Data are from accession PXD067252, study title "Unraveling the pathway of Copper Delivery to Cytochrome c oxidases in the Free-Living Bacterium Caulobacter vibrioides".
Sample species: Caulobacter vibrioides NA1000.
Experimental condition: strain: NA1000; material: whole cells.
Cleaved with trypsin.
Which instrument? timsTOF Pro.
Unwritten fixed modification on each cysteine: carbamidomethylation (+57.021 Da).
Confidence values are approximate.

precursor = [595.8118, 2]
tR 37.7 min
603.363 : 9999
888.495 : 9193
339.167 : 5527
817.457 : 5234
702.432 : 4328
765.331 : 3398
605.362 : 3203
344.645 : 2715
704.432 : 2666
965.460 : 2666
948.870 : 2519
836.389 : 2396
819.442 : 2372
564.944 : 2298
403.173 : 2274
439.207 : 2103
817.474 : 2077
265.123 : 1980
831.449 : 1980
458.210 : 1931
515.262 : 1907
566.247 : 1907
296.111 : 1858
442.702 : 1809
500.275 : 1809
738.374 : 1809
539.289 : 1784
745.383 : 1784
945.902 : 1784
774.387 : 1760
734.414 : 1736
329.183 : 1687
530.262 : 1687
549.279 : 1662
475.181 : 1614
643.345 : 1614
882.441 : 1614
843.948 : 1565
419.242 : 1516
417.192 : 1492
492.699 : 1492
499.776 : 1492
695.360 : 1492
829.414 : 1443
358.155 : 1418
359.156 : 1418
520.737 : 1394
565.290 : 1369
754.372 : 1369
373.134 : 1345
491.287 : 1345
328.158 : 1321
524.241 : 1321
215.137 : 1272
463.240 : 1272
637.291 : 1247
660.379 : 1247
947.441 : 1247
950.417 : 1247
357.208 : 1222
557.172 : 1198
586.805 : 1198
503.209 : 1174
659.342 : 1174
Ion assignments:
* 419.242 = y3
* 499.776 = y9-H2O 2+
* 500.275 = y9-H2O 2+ isotope
* 586.805 = precursor-H2O 2+
* 603.363 = y5
* 702.432 = y6
* 754.372 = b8-H2O
* 817.457 = y7
* 888.495 = y8
Leading candidate: SSQADVIAMLR
Confidence: 0.99
Mods: none
Formula: C49H87N15O17S
Theoretical neutral mass: 1189.6125 Da
Precursor mass error: -2.9 ppm
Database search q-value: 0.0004
Taxon: Caulobacter vibrioides
Neutral mass: 1189.609 Da